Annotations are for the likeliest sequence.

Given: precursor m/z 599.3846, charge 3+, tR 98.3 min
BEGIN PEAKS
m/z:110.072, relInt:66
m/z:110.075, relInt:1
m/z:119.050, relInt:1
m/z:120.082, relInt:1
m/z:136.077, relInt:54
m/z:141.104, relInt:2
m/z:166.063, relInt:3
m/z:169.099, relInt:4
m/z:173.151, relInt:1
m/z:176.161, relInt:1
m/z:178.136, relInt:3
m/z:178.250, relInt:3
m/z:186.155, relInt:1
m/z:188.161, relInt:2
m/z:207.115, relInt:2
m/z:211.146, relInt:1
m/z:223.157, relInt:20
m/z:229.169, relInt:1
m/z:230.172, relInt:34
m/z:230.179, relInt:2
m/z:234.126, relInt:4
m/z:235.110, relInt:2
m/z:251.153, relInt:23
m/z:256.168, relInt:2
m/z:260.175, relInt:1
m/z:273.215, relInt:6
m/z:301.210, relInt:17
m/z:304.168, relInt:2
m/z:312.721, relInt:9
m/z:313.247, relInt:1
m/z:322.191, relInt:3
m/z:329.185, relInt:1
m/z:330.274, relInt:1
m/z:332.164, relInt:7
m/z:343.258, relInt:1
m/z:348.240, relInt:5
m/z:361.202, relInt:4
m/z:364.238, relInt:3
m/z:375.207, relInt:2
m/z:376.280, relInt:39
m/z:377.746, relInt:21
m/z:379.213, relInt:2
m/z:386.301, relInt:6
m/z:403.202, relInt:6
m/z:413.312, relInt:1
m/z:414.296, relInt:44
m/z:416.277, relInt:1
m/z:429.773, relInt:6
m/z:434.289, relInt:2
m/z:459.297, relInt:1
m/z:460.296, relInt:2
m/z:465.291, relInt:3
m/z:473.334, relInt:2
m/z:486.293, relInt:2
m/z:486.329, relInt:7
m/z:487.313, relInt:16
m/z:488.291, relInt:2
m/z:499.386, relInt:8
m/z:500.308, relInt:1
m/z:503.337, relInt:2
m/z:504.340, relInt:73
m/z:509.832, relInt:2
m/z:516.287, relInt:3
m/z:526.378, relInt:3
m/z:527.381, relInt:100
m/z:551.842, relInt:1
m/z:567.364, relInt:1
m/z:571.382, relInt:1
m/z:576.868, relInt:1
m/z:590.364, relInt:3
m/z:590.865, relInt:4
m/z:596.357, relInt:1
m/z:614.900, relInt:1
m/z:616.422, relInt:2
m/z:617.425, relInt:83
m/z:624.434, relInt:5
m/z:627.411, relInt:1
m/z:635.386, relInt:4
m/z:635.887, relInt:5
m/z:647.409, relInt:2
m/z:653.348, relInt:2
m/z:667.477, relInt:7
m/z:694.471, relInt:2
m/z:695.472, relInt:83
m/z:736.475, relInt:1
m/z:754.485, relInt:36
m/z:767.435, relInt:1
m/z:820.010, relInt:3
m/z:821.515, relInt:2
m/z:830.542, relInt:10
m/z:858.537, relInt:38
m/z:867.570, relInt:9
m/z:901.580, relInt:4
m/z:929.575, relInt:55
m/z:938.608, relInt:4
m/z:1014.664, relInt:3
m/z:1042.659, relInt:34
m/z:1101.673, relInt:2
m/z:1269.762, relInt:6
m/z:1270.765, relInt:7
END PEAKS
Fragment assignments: 110.07 [imm H]; 136.08 [imm Y]; 141.10 [int. PA-CO]; 169.10 [int. PA]; 207.12 [int. AY-CO]; 211.15 [int. LP]; 223.16 [int. LH-CO]; 230.17 [whole tag]; 235.11 [int. AY]; 251.15 [int. LH]; 273.22 [a1]; 301.21 [b1]; 322.19 [int. ALH]; 332.16 [int. PAY]; 364.24 [int. LHL]; 376.28 [y1]; 377.75 [y4(2+)]; 379.21 [int. HLQ]; 386.30 [a2]; 403.20 [int. PAYA]; 414.30 [b2]; 434.29 [y5(2+)]; 486.33 [y2-H2O]; 487.31 [y2-NH3]; 499.39 [a3]; 504.34 [y2]; 516.29 [int. PAYAL]; 527.38 [b3]; 590.36 [b9(2+)]; 590.87 [b9(2+) 13C]; 617.43 [y3]; 624.43 [b4]; 635.39 [y9(2+)]; 635.89 [y9(2+) 13C]; 653.35 [int. PAYALH]; 667.48 [a5]; 695.47 [b5]; 736.48 [y4-H2O]; 754.49 [y4]; 830.54 [a6]; 858.54 [b6]; 867.57 [y5]; 901.58 [a7]; 929.58 [b7]; 938.61 [y6]; 1014.66 [a8]; 1042.66 [b8]; 1101.67 [y7]; 1269.76 [y9]; 1270.77 [y9 13C]
Assignment: [+229.1629]-ALLPAYALHLQK[+229.1629]
Conf.: confident, 99%
Modified residues: a TMT 6/10/11-plex tag on the N-terminus and a TMT 6/10/11-plex tag on K12
Monoisotopic mass: 1795.1126 Da
Mass error: +10.8 ppm
Intensity explained: 90%
Precursor neutral mass: 1795.132 Da
Peptide ends: one end was not made by the enzyme
Order not shown by the fragments: none

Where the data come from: Source species: Desulfitobacterium hafniense DCB-2. Proteolysis: trypsin. Recorded with HCD fragmentation (instrument: Orbitrap Fusion Lumos).